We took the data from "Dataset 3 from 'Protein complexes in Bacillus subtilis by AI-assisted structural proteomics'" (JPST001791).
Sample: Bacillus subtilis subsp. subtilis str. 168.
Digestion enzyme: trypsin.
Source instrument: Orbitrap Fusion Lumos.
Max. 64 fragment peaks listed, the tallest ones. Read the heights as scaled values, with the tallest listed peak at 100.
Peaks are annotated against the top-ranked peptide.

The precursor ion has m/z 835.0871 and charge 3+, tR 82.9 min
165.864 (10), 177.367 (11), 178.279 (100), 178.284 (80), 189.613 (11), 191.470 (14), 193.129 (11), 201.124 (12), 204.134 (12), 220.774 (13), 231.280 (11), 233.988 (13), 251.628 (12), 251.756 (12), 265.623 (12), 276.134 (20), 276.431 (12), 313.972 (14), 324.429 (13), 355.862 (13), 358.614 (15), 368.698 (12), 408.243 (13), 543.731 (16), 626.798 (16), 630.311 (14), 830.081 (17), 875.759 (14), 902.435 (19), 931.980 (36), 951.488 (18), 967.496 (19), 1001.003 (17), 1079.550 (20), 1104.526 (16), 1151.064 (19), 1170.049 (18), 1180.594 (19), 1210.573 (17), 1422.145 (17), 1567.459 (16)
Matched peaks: a(2) 201.124 | y(2) 204.134 | y(16)++ 931.980 | y(8) 951.488 | y(9) 1079.550 | y(10) 1180.594 | b(10) 1210.573
Call: DLFQHPTIEELTQYVERAEGK
Confidence: 90%
Other candidates: none
Monoisotopic mass: 2502.2391 Da
Precursor error: +0.2 ppm
Cleavages seen: 6 of 20
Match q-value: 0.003
Precursor neutral mass: 2502.239 Da